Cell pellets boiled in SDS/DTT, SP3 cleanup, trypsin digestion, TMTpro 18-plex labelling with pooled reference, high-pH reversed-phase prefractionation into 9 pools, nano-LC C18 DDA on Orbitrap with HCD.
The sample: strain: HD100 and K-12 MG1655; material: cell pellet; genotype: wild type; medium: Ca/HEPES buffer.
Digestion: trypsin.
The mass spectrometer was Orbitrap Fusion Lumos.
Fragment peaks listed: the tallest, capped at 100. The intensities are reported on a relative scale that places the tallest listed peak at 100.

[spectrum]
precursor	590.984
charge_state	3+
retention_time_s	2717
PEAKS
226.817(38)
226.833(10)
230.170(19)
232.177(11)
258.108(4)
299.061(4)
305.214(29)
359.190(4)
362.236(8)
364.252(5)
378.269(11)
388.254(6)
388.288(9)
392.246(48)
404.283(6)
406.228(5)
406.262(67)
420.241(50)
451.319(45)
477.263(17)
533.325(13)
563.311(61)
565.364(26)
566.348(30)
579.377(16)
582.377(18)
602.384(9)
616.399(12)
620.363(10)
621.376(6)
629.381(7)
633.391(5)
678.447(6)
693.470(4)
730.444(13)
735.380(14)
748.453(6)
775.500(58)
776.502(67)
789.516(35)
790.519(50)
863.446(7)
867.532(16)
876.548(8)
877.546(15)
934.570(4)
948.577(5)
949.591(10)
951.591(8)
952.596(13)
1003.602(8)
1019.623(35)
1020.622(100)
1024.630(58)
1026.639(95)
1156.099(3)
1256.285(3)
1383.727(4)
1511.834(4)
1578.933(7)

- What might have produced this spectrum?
  (tmtpro)-DISDQENVDK(tmtpro)
Conf.: 99%

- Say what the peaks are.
  m/z 305.214: whole tag
m/z 392.246: a1
m/z 420.241: b1
m/z 451.319: y1
m/z 533.325: b2
m/z 566.348: y2
m/z 620.363: b3
m/z 735.380: b4
m/z 863.446: b5

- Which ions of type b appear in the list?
  b1, b2, b3, b4 and b5.

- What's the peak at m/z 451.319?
  The peak at m/z 451.319 is assigned to y1, which represents the last residue (K), charge 1+.

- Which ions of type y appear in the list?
  y1 and y2.

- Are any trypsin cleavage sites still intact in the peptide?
  Count: 0.